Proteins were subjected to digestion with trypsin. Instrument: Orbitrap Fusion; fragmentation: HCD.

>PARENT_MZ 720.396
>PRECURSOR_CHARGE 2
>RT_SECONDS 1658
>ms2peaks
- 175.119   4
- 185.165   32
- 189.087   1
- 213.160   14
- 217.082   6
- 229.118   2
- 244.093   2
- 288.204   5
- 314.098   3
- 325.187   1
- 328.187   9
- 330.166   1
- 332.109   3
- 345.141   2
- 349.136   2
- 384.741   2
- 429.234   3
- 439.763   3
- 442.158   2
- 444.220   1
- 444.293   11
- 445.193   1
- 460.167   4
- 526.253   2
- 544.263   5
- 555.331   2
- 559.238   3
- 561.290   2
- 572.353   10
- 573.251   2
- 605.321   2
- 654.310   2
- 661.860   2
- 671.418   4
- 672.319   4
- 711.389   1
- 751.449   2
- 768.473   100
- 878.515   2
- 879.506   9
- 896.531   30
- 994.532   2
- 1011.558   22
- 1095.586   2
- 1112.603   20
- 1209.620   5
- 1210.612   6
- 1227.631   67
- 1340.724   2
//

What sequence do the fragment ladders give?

Neutral precursor mass: 1438.777 Da, from m/z 720.396 at charge 2+.

y series from the C-terminal end, starting value H2O + H+ (19.018):
y1 175.119: +156.101 = R
y2 288.204: +113.085 = L/I
y 444.293: +156.089 = a gap that could be R, or G + V
y 572.353: +128.060 = Q
y 671.418: +99.065 = V
y 768.473: +97.055 = P
y 896.531: +128.058 = Q
y 1011.558: +115.027 = D
y 1112.603: +101.045 = T
y 1227.631: +115.028 = D
y 1340.724: +113.093 = L/I
Mass difference, last y ion to MH+: 99.06 = V

From a start of one proton (1.007), the b ions read from the N-terminal end:
b2 213.160: +212.153 = a gap that could be L/I + V
b3 328.187: +115.027 = D
b4 429.234: +101.047 = T
b5 544.263: +115.029 = D
b6 672.319: +128.056 = Q

Sequence with mass gaps: VLDTDQPVQ[156.089]LR. Each L may be isoleucine.

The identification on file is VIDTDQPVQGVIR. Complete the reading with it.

- GV: calculated 156.090, observed 156.089
Its calculated mass is 1438.778 Da, and the precursor gives 1438.777.

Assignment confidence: very strong, 99%
Fragment annotation:
175.119  y1
185.165  a2
189.087  internal DT-CO
213.160  b2
217.082  internal DT
229.118  internal ID
244.093  internal DQ
288.204  y2
314.098  internal DTD-H2O
325.187  internal QPV
328.187  b3
330.166  internal IDT
332.109  internal DTD
345.141  internal TDQ
384.741  y7++
429.234  b4
444.293  y4
445.193  internal IDTD
460.167  internal DTDQ
526.253  b5-H2O
544.263  b5
555.331  y5-NH3
572.353  y5
605.321  y11-H2O++
654.310  b6-H2O
661.860  y12-H2O++
671.418  y6
672.319  b6
711.389  precursor-H2O++
751.449  y7-NH3
768.473  y7
879.506  y8-NH3
896.531  y8
994.532  y9-NH3
1011.558  y9
1095.586  y10-NH3
1112.603  y10
1209.620  y11-H2O
1210.612  y11-NH3
1227.631  y11
1340.724  y12